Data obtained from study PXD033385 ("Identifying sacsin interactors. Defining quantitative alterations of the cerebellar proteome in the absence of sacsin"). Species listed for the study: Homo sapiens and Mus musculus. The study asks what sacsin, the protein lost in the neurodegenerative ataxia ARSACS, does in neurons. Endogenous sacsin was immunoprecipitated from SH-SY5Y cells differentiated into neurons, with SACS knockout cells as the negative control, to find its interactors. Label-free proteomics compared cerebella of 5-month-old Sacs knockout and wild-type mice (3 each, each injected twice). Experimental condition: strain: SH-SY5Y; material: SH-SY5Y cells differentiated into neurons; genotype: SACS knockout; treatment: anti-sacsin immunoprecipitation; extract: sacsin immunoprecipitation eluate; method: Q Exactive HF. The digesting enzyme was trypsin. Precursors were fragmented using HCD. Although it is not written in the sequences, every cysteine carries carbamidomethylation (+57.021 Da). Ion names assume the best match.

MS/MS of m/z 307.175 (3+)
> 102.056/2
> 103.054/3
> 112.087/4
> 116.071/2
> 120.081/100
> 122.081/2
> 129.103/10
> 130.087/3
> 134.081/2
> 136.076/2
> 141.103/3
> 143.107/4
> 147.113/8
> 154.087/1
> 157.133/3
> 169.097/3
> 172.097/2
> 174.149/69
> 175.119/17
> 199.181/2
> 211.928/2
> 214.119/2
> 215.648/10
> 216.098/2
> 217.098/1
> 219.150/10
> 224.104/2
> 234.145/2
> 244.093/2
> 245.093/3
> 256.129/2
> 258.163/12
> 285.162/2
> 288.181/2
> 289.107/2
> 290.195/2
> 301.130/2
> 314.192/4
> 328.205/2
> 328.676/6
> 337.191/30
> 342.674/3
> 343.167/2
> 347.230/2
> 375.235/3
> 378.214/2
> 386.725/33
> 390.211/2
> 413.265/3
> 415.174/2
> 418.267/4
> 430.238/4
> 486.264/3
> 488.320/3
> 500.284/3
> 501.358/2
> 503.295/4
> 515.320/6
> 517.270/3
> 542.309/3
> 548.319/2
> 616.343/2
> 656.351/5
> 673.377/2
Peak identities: immonium F 120.081, y6^2 386.725, y5^2 337.191, y1 175.119, y3^2 215.648, a2 219.150, y5-17^2 328.676, y5-17 656.351, immonium R-17 112.087, y2-17 314.192, y4-17 542.309, y3-17 413.265, internal-NE-28 216.098, immonium E 102.056, internal-NE 244.093, internal-VN 214.119, y5 673.377, y6-17^2 378.214
Shortlist: {"FVNEVRR": "high, 95%"}
Modifications: none
Elemental formula: C40H66N14O11
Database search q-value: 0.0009
Residues whose order the peaks leave open: N3-E4, V5-R6